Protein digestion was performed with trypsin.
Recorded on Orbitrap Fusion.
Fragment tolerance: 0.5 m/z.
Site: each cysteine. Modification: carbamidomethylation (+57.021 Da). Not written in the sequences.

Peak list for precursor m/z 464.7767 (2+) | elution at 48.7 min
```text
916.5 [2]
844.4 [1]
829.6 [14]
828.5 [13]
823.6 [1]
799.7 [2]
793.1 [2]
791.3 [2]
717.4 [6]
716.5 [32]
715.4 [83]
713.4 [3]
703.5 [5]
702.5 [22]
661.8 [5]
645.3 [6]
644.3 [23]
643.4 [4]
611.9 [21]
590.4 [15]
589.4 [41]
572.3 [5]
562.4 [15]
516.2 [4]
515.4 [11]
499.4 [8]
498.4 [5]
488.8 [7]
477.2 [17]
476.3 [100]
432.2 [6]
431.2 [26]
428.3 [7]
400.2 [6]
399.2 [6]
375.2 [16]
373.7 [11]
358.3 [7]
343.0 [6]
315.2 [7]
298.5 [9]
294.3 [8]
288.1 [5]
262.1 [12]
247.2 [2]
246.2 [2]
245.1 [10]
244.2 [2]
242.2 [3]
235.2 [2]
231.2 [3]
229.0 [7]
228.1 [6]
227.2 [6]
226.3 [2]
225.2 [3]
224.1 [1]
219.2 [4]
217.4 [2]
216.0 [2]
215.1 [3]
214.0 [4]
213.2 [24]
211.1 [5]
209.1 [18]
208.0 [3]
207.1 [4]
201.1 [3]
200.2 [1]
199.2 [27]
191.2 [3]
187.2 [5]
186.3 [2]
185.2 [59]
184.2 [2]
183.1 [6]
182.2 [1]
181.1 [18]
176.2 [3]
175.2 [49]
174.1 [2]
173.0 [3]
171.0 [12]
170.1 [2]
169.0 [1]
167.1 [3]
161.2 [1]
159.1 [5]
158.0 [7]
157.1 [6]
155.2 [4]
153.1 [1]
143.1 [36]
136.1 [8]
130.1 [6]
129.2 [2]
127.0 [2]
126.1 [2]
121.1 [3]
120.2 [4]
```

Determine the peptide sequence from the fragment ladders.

The uncharged mass of the precursor at m/z 464.7767 (2+) is 927.539 Da.

y series from the C-terminal end, starting value H2O + H+ (19.018):
y1 175.2: +156.2 = R
y2 262.1: +86.9 = S
y3 375.2: +113.1 = L/I
y4 476.3: +101.1 = T
y5 589.4: +113.1 = L/I
y6 702.5: +113.1 = L/I
What is left from the last y ion to MH+: 226.0 = possibly E + P, or L/I + L/I

Partial sequence: [gap 226.0]LLTLSR. L = Leu or Ile.

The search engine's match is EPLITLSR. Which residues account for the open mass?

226.0: EP, 226.095 by calculation
Whole peptide: calculated 927.539 Da, measured 927.539.

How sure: 99%
Peak assignments:
- y1, 175.2
- a2, 199.2
- b2-H2O, 209.1
- b2, 227.2
- y2-NH3, 245.1
- y2, 262.1
- y3-NH3, 358.3
- y3, 375.2
- y4, 476.3
- y4 iso1, 477.2
- y5-NH3, 572.3
- y5, 589.4
- y5 iso1, 590.4
- y6, 702.5
- y6 iso1, 703.5